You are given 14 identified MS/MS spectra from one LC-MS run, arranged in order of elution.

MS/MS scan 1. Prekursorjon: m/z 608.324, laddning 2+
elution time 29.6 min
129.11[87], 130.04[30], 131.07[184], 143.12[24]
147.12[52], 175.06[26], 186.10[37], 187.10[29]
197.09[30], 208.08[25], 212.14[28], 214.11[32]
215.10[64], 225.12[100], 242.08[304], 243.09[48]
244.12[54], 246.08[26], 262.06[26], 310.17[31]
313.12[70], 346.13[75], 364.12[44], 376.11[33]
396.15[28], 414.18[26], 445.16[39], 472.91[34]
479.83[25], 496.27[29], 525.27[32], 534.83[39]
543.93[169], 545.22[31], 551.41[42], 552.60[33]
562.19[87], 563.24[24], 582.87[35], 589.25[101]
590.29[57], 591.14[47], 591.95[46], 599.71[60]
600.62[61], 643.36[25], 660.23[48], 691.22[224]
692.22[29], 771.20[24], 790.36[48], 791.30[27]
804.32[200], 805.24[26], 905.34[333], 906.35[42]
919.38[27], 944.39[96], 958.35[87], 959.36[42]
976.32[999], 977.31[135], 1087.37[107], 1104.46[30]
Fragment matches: 147.12 is y1 +K | 244.12 is y2 +P | 643.36 is y6 | 790.36 is y7 +F | 212.14 is b2 +NP | 129.11 is y1-H2O | 310.17 is b3-NH3 | 545.22 is a5 | 944.39 is a9 | 791.30 is y7 iso1
First choice: NPDVFVGDKPK 0.90
Modified residues: none; Matched intensity: 9%; From protein: Class II aldolase/adducin N-terminal domain-containing protein (A0A913WXE9)

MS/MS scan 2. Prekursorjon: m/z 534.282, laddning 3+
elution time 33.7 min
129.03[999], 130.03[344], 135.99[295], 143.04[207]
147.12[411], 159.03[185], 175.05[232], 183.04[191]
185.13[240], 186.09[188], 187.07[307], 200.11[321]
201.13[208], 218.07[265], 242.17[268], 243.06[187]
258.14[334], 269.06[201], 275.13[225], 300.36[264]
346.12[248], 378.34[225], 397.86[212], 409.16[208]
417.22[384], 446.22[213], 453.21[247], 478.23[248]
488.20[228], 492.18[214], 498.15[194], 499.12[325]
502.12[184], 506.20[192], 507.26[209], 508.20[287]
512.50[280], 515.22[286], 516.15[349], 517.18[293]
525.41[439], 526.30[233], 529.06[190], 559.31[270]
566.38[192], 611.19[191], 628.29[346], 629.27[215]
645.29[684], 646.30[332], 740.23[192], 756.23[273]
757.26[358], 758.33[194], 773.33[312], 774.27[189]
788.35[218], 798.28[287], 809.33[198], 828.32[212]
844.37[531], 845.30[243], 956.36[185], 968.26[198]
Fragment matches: 147.12 is y1 +K | 275.13 is y2 +Q | 346.12 is y3 +A | 417.22 is y4 +A | 645.29 is y6 +LD | 773.33 is y7 +Q | 844.37 is y8 +A | 515.22 is b5 | 828.32 is b8 +LEA | 956.36 is b9 +Q | 129.03 is y1-H2O | 498.15 is b5-NH3 | 258.14 is b5++ or y2-NH3 | 628.29 is b6 or b12++ | 757.26 is y14++ or b7 | 646.30 is y6 iso1 | 774.27 is y7 iso1 | 845.30 is y8 iso1
First choice: SKNANLEAQLDAAQK 0.99
Modified residues: none; Matched intensity: 37%; From protein: Uncharacterized protein (A0A913WWE5)

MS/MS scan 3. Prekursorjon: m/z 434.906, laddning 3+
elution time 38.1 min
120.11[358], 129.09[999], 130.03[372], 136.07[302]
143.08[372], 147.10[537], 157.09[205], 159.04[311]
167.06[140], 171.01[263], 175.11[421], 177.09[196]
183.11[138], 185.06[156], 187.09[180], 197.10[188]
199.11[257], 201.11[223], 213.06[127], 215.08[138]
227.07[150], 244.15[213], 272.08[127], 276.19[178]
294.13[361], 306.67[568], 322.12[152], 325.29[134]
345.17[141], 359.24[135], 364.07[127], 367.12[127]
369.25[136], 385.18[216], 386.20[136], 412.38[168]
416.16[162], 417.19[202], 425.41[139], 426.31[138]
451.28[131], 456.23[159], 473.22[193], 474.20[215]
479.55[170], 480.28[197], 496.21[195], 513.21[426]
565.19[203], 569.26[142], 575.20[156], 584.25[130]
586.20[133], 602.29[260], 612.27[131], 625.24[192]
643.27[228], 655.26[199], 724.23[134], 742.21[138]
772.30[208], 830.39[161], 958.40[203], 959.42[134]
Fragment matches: 147.10 is y1 +K | 602.29 is y5 | 958.40 is y9 | 175.11 is b2 +SS | 345.17 is b4 +GI | 129.09 is y1-H2O | 456.23 is y4-NH3 | 157.09 is b2-H2O | 385.18 is y3-NH3 or b5-NH3 | 416.16 is y7++ or b9++ | 451.28 is y8++ or b10++ | 473.22 is y4 or b6 | 830.39 is y7 or b9 | 959.42 is y9 iso1
First choice: SSGIGADIEAVRK 0.98
Modified residues: none; Matched intensity: 28%; From protein: Dystrophin (A0A913WTM4)

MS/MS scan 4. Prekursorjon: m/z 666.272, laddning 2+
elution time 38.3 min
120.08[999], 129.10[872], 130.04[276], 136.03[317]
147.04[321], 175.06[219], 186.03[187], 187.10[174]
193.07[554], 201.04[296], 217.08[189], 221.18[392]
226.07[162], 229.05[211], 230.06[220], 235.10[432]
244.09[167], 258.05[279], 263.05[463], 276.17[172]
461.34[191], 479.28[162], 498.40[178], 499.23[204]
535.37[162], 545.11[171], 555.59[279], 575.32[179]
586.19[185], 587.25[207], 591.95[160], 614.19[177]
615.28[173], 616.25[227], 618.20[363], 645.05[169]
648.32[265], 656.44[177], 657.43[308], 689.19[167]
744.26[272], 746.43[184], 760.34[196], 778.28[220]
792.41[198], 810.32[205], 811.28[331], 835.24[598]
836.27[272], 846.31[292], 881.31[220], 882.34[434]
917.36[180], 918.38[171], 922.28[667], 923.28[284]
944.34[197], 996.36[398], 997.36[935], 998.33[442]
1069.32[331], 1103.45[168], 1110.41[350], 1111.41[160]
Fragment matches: 147.04 is y1 +K | 618.20 is y6 | 778.28 is y7 +C[+57.0215] | 835.24 is y8 +G | 922.28 is y9 +S | 1069.32 is y10 +F | 535.37 is y10++ | 263.05 is b2 +FD | 129.10 is y1-H2O | 244.09 is y2-NH3 | 235.10 is a2 | 657.43 is precursor-H2O++ | 836.27 is y8 iso1 | 923.28 is y9 iso1
First choice: FDFSGC[+57.0215]GGNENK 0.98
Modified residues: carbamidomethylation on C6; Matched intensity: 29%; From protein: Uncharacterized protein (A0A913YQI2)

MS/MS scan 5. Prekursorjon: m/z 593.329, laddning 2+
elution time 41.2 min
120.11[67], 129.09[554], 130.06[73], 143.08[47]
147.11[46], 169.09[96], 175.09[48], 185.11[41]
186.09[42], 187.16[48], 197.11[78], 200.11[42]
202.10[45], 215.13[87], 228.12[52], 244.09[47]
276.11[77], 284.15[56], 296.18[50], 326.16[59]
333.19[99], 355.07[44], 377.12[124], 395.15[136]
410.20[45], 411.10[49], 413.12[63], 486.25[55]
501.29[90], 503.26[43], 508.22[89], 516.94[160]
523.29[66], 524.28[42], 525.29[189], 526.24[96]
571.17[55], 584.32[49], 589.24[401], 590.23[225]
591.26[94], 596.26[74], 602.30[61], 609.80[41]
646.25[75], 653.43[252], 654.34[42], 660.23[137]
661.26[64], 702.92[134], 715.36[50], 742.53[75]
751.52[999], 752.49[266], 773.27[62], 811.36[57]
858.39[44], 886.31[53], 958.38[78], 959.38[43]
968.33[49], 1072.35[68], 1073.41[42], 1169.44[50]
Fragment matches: 147.11 is y1 +K | 276.11 is y2 +E | 503.26 is y4 +QV | 602.30 is y5 +V | 715.36 is y6 +L | 958.38 is y8 +DQ | 228.12 is b2 +IN | 811.36 is b7 | 129.09 is y1-H2O | 486.25 is y4-NH3 | 326.16 is b3-NH3 | 200.11 is a2 | 959.38 is y8 iso1
First choice: INDQLVQVEK 0.90
Modified residues: none; Matched intensity: 18%; From protein: Glutamate carboxypeptidase 2 (A0A913XF47)

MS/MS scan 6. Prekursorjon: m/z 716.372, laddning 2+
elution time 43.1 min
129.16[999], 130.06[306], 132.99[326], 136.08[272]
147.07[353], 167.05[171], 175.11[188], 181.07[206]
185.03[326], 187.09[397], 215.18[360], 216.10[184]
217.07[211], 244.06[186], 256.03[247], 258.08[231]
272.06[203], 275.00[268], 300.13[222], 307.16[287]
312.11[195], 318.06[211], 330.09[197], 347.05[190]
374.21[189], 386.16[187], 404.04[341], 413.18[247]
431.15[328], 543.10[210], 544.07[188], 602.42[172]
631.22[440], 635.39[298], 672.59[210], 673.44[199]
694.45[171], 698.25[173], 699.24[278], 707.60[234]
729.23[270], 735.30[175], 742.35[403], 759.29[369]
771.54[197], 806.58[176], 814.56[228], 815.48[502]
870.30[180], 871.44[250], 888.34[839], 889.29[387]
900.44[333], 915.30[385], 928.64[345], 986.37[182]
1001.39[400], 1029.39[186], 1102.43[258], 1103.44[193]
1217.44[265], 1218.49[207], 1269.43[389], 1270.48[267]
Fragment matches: 147.07 is y1 +K | 374.21 is y3 +QV | 631.22 is y6 +GAE | 759.29 is y7 +Q | 888.34 is y8 +E | 1001.39 is y9 +L | 1102.43 is y10 +T | 1217.44 is y11 +D | 215.18 is b2 +LT | 330.09 is b3 +D | 431.15 is b4 +T | 870.30 is y8-H2O | 312.11 is b3-H2O | 413.18 is b4-H2O | 187.09 is a2 | 889.29 is y8 iso1 | 1103.44 is y10 iso1 | 1218.49 is y11 iso1
First choice: LTDTLEQGAEQVK 0.98
Modified residues: none; Matched intensity: 32%; From protein: Tropomyosin (A0A913XRC7)

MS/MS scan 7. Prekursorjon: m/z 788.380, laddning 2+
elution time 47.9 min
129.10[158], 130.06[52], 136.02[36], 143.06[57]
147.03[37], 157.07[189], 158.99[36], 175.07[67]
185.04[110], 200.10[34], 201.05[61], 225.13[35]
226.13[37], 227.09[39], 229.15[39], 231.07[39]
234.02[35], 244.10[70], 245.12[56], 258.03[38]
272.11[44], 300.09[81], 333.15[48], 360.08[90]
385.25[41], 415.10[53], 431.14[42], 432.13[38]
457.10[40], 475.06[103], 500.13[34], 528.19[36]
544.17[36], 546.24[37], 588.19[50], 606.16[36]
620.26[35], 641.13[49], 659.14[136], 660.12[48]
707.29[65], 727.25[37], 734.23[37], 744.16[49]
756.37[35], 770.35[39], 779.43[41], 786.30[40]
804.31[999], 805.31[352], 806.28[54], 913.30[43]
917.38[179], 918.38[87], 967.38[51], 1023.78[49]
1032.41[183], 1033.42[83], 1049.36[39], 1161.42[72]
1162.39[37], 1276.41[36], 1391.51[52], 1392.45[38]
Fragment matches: 175.07 is y1 +R | 333.15 is y3 +SA | 432.13 is y4 +V | 620.26 is y6 +ST | 707.29 is y7 +S | 804.31 is y8 +P | 917.38 is y9 +L | 1032.41 is y10 +D | 1161.42 is y11 +E | 1276.41 is y12 +D | 1391.51 is y13 +D | 185.04 is b2 +AI | 300.09 is b3 +D | 544.17 is b5 +DE | 659.14 is b6 +D | 786.30 is y8-H2O | 641.13 is b6-H2O | 157.07 is a2 | 272.11 is a3 | 779.43 is precursor-H2O++ | 660.12 is b6 iso1 | 805.31 is y8 iso1 | 918.38 is y9 iso1 | 1033.42 is y10 iso1 | 1162.39 is y11 iso1 | 1392.45 is y13 iso1
First choice: AIDDEDLPSSTVSAR 0.99
Modified residues: none; Matched intensity: 63%; From protein: Uncharacterized protein (A0A913YK70)

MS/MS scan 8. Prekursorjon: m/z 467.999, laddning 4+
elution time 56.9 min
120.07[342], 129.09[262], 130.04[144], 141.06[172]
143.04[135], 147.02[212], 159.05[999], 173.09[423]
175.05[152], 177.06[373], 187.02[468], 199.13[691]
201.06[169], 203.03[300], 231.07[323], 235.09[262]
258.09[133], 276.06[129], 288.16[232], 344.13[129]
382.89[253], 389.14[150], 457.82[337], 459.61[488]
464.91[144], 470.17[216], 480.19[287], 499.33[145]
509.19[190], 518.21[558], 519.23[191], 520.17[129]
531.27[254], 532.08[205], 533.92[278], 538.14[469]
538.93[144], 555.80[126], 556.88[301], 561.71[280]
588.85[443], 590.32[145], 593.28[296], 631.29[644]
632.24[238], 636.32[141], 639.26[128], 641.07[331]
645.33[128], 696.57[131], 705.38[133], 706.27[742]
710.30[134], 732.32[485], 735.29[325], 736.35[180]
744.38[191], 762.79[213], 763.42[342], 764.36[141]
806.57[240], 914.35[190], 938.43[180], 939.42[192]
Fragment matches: 175.05 is y1 +R | 288.16 is y2 +L | 518.21 is y4 +TE | 631.29 is y5 +L | 744.38 is y6 +L | 938.43 is y8 +GH | 470.17 is y8++ | 533.92 is y9++ +K | 590.32 is y10++ +L | 641.07 is y11++ +T | 705.38 is y12++ +E | 762.79 is y13++ +D | 509.19 is y13+++ | 806.57 is y14++ +S | 538.14 is y14+++ | 187.02 is b2 +DA | 258.09 is b3 +A | 159.05 is a2 | 519.23 is y4 iso1 | 632.24 is y5 iso1
First choice: DAASDETLKGHLLTELR 0.99
Modified residues: none; Matched intensity: 35%; From protein: GST C-terminal domain-containing protein (A0A913XX41)

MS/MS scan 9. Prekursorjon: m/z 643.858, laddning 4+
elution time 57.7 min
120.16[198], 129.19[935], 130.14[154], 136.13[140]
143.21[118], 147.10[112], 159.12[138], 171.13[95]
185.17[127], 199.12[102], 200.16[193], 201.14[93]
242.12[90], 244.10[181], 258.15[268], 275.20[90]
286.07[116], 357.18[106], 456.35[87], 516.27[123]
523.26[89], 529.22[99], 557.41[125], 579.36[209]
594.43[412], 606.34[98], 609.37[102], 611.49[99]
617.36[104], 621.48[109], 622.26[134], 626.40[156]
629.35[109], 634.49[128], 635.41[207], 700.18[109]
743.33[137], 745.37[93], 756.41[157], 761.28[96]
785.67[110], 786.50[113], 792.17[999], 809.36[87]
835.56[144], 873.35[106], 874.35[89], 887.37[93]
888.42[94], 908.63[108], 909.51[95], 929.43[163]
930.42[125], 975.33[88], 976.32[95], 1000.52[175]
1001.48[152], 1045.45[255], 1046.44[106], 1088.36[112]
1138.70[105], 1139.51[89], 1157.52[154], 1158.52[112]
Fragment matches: 147.10 is y1 +K | 275.20 is y2 +Q | 516.27 is y5 +AAV | 629.35 is y6 +I | 700.18 is y13++ | 792.17 is y15++ +AL | 835.56 is y16++ +S | 1138.70 is y21++ | 200.16 is b2 +AK | 908.63 is b17++ | 129.19 is y1-H2O | 258.15 is y2-NH3 | 357.18 is y3-NH3 | 611.49 is y6-H2O | 609.37 is b6-H2O | 756.41 is b7 or y14++ | 1157.52 is y11 or b11-NH3 | 120.16 is Imm-F
First choice: AKPSENEFSALLKPTSDKIAAVQK 0.99
Modified residues: none; Matched intensity: 41%; From protein: CAP N-terminal domain-containing protein (A0A913WY12)

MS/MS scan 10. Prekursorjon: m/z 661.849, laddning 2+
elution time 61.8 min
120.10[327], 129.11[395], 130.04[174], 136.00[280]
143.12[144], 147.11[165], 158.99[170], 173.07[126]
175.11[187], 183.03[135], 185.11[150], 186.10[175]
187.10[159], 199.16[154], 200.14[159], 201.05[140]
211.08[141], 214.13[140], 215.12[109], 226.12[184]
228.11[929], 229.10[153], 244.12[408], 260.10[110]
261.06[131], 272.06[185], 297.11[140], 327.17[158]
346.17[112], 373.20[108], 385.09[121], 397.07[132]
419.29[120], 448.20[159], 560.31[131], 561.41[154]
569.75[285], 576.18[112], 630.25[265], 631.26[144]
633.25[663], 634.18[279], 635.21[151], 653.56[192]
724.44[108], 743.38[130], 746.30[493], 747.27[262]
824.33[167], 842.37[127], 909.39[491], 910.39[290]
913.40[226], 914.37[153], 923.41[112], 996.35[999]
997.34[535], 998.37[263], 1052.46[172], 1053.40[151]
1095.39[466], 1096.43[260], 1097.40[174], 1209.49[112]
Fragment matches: 175.11 is y1 +R | 448.20 is y3 +C[+57.0215]L | 576.18 is y4 +Q | 633.25 is y5 +G | 746.30 is y6 +L | 909.39 is y7 +Y | 996.35 is y8 +S | 1095.39 is y9 +V | 1209.49 is y10 +N | 228.11 is b2 +IN | 327.17 is b3 +V | 211.08 is b2-NH3 | 397.07 is b4-NH3 | 200.14 is a2 | 136.00 is Imm-Y | 634.18 is y5 iso1 | 910.39 is y7 iso1 | 997.34 is y8 iso1 | 1096.43 is y9 iso1
First choice: INVSYLGQC[+57.0215]LR 0.99
Modified residues: carbamidomethylation on C9; Matched intensity: 47%; From protein: EF-hand domain-containing protein (A0A913XLK2)

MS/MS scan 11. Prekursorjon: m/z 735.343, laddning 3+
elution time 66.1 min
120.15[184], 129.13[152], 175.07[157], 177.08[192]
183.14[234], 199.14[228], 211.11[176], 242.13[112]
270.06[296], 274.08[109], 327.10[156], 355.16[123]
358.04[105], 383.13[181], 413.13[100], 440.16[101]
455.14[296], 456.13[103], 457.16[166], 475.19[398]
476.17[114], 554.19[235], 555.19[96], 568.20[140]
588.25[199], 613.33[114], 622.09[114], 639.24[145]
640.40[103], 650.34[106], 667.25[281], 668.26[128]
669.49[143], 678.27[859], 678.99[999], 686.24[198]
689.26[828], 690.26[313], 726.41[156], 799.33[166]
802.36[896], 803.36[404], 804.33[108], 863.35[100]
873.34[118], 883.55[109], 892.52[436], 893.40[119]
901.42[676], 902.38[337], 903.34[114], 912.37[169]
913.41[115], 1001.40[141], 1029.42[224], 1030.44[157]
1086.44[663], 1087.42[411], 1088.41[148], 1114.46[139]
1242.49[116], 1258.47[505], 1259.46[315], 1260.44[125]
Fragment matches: 413.13 is y3 +HEK | 686.24 is y5 +SW | 799.33 is y6 +L | 912.37 is y7 +L | 892.52 is y15++ | 475.19 is b9++ | 1029.42 is b18++ | 129.13 is y1-H2O | 883.55 is y15-H2O++ | 274.08 is b3-H2O | 177.08 is a2 | 120.15 is Imm-F | 913.41 is y7 iso1
First choice: GFSEPSDNNC[+57.0215]AILLSWHEK 0.90
Modified residues: carbamidomethylation on C10; Matched intensity: 16%; From protein: Actin-related protein 2/3 complex subunit 5 (A0A913XMZ9)

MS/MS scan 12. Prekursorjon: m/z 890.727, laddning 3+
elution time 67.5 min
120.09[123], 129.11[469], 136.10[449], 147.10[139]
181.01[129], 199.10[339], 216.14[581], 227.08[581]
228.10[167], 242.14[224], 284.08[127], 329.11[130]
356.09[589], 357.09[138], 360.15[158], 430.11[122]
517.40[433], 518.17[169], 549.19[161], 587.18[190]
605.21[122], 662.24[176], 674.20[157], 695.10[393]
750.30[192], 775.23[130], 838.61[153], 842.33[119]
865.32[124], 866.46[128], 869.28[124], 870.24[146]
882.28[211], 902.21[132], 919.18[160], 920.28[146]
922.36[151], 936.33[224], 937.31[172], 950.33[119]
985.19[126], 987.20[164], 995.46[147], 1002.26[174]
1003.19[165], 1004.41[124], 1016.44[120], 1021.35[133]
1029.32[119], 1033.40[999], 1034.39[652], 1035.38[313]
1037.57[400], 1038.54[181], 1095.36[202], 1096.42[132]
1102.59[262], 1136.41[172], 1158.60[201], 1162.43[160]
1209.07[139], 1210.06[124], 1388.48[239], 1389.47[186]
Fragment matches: 147.10 is y1 +K | 360.15 is y3 +NV | 587.18 is y5 +NI | 750.30 is y6 +Y | 936.33 is y8 +GE | 1033.40 is y9 +P | 517.40 is y9++ | 1162.43 is y10 +E | 1388.48 is y12 +PE | 695.10 is y12++ | 919.18 is b9 | 902.21 is b9-NH3 | 1002.26 is b10-H2O | 136.10 is Imm-Y | 937.31 is y8 iso1 | 1034.39 is y9 iso1 | 1389.47 is y12 iso1
First choice: DNGDGSC[+57.0215]NVTYVPEEPGEYNINVK 0.90
Modified residues: carbamidomethylation on C7; Matched intensity: 35%; From protein: Calponin-homology (CH) domain-containing protein (A0A913WYH0)

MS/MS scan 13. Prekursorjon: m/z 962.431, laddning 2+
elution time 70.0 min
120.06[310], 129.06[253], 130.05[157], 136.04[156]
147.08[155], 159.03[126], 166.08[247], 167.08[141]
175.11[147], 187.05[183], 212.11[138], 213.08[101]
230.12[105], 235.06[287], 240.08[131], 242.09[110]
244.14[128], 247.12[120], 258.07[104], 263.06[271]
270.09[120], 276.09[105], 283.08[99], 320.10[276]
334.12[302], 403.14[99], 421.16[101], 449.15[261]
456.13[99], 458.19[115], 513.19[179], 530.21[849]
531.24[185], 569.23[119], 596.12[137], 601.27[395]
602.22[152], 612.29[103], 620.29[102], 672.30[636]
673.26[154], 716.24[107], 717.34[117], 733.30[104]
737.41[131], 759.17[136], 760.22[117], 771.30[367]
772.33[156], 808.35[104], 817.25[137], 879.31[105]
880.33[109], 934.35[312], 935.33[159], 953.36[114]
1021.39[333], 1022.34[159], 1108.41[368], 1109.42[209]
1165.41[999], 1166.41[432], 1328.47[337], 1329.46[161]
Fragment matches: 175.11 is y1 +R | 530.21 is y5 | 601.27 is y6 +A | 672.30 is y7 +A | 771.30 is y8 +V | 934.35 is y9 +Y | 1021.39 is y10 +S | 1108.41 is y11 +S | 1165.41 is y12 +G | 1328.47 is y13 +Y | 263.06 is b2 +DF | 320.10 is b3 +G | 449.15 is b4 +E | 596.12 is b5 +F | 759.17 is b6 +Y | 513.19 is y5-NH3 | 235.06 is a2 | 421.16 is a4 | 953.36 is precursor-H2O++ | 120.06 is Imm-F | 136.04 is Imm-Y | 531.24 is y5 iso1 | 602.22 is y6 iso1 | 673.26 is y7 iso1 | 772.33 is y8 iso1 | 935.33 is y9 iso1 | 1022.34 is y10 iso1 | 1109.42 is y11 iso1 | 1166.41 is y12 iso1 | 1329.46 is y13 iso1
First choice: DFGEFYGSSYVAAPNGSR 0.99
Modified residues: none; Matched intensity: 66%; From protein: Beta-ureidopropionase (A0A913YWW3)

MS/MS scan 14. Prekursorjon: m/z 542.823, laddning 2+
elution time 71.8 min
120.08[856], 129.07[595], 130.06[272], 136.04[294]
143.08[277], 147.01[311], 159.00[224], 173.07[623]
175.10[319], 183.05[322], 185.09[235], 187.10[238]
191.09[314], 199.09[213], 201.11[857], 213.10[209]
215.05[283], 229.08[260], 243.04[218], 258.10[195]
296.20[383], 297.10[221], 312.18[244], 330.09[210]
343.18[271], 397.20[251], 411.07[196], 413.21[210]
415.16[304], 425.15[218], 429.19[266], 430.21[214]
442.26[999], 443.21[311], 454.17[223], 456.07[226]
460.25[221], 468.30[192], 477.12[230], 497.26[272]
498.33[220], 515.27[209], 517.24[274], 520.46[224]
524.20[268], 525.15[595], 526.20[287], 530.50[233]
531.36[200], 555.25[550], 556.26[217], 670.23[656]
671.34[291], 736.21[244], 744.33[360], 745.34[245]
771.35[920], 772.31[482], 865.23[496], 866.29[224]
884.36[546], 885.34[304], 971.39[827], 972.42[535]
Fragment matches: 175.10 is y1 +R | 442.26 is y4 +PGL | 555.25 is y5 +I | 670.23 is y6 +D | 771.35 is y7 +T | 884.36 is y8 +L | 971.39 is y9 +S | 201.11 is b2 +IS | 415.16 is b4 +LT | 425.15 is y4-NH3 | 183.05 is b2-H2O | 296.20 is b3-H2O | 397.20 is b4-H2O | 173.07 is a2 | 443.21 is y4 iso1 | 556.26 is y5 iso1 | 671.34 is y6 iso1 | 772.31 is y7 iso1 | 885.34 is y8 iso1 | 972.42 is y9 iso1
First choice: ISLTDIPGLR 0.99
Modified residues: none; Matched intensity: 45%; From protein: Calponin-homology (CH) domain-containing protein (A0A913YPS9)

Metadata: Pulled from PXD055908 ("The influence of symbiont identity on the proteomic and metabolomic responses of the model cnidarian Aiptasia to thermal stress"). The sample was taken from Exaiptasia diaphana. Host fraction separated from symbionts by centrifugation, freeze-dried; proteins from metabolite-extraction pellet by filter-aided prep (SDC, reduction, alkylation, trypsin), C18 desalting; nanoLC C18 gradient, Orbitrap Fusion Lumos DDA top-20 HCD, ion-trap MS2. Protease: trypsin. For these measurements the instrument was Orbitrap Fusion Lumos and fragmentation was done by HCD. Fragment tolerance: 0.5 m/z.